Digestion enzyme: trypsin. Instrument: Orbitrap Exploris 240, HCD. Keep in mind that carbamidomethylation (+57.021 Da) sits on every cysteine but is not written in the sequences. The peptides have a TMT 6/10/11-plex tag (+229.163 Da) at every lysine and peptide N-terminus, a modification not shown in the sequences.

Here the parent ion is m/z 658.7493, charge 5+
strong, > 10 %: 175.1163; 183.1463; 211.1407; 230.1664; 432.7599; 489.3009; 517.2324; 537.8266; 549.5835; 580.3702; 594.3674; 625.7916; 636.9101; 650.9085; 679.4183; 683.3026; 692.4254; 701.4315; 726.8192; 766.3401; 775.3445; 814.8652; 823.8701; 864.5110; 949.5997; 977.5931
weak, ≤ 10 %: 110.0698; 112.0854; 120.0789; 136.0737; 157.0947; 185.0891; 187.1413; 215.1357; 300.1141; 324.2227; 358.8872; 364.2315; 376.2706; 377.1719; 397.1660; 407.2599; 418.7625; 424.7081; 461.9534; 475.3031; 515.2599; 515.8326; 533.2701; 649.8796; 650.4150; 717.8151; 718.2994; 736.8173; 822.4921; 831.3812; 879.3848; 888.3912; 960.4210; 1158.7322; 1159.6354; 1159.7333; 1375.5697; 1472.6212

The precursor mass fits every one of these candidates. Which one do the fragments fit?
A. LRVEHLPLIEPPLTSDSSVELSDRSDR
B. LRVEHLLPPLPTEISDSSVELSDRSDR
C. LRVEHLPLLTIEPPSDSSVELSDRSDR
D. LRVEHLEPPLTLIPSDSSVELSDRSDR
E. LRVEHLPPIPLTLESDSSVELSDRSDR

The answer is LRVEHLPLLTIEPPSDSSVELSDRSDR, option C.

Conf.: almost certain, 99%
Annotation:
175.1163  y1
377.1719  y3
533.2701  y4
424.7081  y7 2+
625.7916  y11 2+
683.3026  y12 2+
726.8192  y13 2+
775.3445  y14 2+
517.2324  y14 3+
823.8701  y15 2+
549.5835  y15 3+
888.3912  y16 2+
364.2315  b4 2+
864.5110  b5
432.7599  b5 2+
977.5931  b6
489.3009  b6 2+
537.8266  b7 2+
358.8872  b7 3+
594.3674  b8 2+
650.9085  b9 2+
701.4315  b10 2+
822.4921  b12 2+
515.2599  y4-H2O
718.2994  y6-NH3
831.3812  y7-NH3
960.4210  y8-NH3
717.8151  y13-H2O 2+
766.3401  y14-H2O 2+
814.8652  y15-H2O 2+
879.3848  y16-H2O 2+
692.4254  b10-H2O 2+
949.5997  a6
157.0947  int(PS-CO)
183.1463  int(LP-CO)
185.0891  int(PS)
187.1413  int(LT-CO)
211.1407  int(LP)
215.1357  int(LT)
300.1141  int(PSD)
324.2227  int(LPL)
397.1660  int(PPSD)
110.0698  Imm-H
112.0854  Imm-R-NH3
230.1664  cleaved tag